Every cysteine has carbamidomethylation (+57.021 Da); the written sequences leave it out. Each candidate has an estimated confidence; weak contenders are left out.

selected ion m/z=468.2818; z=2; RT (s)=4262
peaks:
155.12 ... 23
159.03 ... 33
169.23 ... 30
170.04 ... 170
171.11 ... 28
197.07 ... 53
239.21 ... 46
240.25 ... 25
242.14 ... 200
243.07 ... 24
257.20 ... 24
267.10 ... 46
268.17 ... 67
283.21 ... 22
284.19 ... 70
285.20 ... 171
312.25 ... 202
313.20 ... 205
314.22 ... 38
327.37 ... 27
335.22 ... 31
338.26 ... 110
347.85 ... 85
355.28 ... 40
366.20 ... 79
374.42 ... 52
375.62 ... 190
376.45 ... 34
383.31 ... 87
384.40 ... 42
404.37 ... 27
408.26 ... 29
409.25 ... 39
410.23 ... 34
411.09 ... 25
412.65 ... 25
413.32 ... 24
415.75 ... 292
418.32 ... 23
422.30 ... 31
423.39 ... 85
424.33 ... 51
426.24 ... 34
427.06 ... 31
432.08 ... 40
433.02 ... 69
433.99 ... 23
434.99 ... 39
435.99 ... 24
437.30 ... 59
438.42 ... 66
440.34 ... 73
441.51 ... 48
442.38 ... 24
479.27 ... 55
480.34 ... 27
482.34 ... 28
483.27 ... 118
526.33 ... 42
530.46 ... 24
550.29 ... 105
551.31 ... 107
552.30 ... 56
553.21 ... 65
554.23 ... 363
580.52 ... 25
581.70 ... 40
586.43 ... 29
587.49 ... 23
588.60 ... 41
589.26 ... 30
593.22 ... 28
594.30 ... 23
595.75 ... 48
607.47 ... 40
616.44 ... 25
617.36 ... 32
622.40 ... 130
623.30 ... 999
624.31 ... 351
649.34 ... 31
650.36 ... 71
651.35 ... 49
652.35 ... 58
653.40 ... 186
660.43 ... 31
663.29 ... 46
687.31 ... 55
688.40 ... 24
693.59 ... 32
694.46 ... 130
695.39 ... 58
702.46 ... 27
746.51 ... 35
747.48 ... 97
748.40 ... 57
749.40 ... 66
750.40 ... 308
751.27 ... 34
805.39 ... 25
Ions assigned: {"242.14": "b3", "284.19": "y2", "285.20": "a4", "312.25": "y5++", "313.20": "b4", "347.85": "y6++", "413.32": "y3", "526.33": "y4", "623.30": "y5", "624.31": "y5 13C", "652.35": "b7", "694.46": "y6", "695.39": "y6 13C"}
Call: AGLAPLEVR(+10.01), 99%
Mods: a heavy SILAC label on R9
Formula: C35[13C]6H72N8[15N]4O12
Calculated monoisotopic mass: 934.5475 Da
Intensity explained: 34%
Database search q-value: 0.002
Precursor neutral mass: 934.549 Da
Residues the ladder does not order: A1-L3, V8-R9

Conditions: Species of origin: Homo sapiens. The study identifies interaction partners of the retromer-associated sorting nexin SNX3 in human cells to understand how SNX3-retromer sorts the Wnt chaperone Wntless. GFP, GFP-SNX3 and GFP-SNX12 expressing RPE-1 cells were SILAC-labelled, immunoisolated with GFP traps, pooled and analysed together in one multiplexed LC-MS/MS dataset. Sample details: strain: RPE-1; material: cell lysate; extract: GFP nanotrap immunoprecipitation; silac channels: GFP (light), GFP-SNX3 (medium), GFP-SNX12 (heavy). Digest: trypsin. Peptides were fragmented with CID and the spectra were recorded on LTQ Orbitrap Velos. The fragment scans are low resolution (about ±0.5 m/z).